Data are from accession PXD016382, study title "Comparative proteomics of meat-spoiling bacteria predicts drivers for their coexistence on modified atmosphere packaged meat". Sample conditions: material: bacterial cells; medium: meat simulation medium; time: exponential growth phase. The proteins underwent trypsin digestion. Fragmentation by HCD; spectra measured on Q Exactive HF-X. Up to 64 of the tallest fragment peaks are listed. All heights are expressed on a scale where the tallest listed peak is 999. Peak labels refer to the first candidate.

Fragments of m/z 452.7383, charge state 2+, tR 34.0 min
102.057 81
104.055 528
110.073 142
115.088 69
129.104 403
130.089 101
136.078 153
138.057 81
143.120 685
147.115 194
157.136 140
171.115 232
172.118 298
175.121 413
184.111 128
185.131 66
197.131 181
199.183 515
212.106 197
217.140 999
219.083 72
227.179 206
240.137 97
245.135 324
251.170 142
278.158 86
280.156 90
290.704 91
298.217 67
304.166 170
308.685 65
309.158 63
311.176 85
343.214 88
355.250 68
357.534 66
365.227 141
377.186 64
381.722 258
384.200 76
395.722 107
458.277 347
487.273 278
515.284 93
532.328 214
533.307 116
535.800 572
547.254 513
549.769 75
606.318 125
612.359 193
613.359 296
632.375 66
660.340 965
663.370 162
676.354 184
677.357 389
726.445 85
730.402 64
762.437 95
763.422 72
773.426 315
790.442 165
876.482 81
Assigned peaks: 175.121 y1 +R, 304.166 y2 +E, 547.254 y4 +NE, 660.340 y5 +I, 773.426 y6 +L, 245.135 b2 +ML, 217.140 a2, 102.057 immonium E, 104.055 immonium M
Sequence: MLINEER 98%
Elemental formula: C37H65N11O13S; Error: +15.1 ppm; Share of listed intensity explained: 32%; Cleavages seen: 5 of 6; Order not shown by the fragments: N4-E5
Probably mixed in: AVNPPNVMGATKR (3+, m/z 452.25): 171.115 b2, 532.328 y5, 663.370 y6, 762.437 y7, 876.482 y8